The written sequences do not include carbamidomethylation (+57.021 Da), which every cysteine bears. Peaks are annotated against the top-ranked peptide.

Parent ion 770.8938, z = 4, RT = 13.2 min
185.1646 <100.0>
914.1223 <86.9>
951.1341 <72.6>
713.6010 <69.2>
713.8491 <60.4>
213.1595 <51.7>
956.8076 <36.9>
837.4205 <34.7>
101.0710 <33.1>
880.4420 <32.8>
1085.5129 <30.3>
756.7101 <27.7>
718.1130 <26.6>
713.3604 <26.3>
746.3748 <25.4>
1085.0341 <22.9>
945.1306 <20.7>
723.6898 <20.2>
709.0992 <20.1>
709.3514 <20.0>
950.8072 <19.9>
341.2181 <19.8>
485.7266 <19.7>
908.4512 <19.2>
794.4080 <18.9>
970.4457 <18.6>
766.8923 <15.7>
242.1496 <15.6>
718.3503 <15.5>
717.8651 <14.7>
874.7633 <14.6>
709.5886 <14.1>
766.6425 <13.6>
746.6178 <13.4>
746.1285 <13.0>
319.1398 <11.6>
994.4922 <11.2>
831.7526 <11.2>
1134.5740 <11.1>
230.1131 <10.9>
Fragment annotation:
y2 +HY: 319.14
y8: 970.45
y8++: 485.73
y18++: 1085.03
y18+++: 723.69
y19++ +V: 1134.57
y19+++: 756.71
y20+++ +L: 794.41
y21+++ +E: 837.42
y22+++ +E: 880.44
y23+++ +T: 914.12
y24+++ +Q: 956.81
y25+++ +L: 994.49
y25++++: 746.13
b2 +VL: 213.16
b3 +Q: 341.22
a2: 185.16
parent-NH3++++: 766.64
QT internal: 230.11
LQ internal: 242.15
imm Q: 101.07
y25++++ 13C: 746.37
parent-NH3++++ 13C: 766.89
Candidate sequences:
#1 VLQTEELVANKQQRETKN[Deamidated]SHQNKGHY [40%]
#2 VLQTEELVAN[Deamidated]KQQRETKNSHQNKGHY [20%]
#3 VLQTEELVANKQQ[Deamidated]RETKNSHQNKGHY [10%]
#4 VLQTEELVANKQ[Deamidated]QRETKNSHQNKGHY [10%]
The site of the modification is ambiguous.
Neutral mass: 3079.546 Da

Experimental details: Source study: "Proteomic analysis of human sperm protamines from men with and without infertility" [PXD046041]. Taxon: Homo sapiens. The sample: material: sperm; extract: acid-extracted protamines, gel bands of protamine 1 and 2. The digest was prepared with chymotrypsin. Acquisition instrument: Orbitrap Fusion Lumos.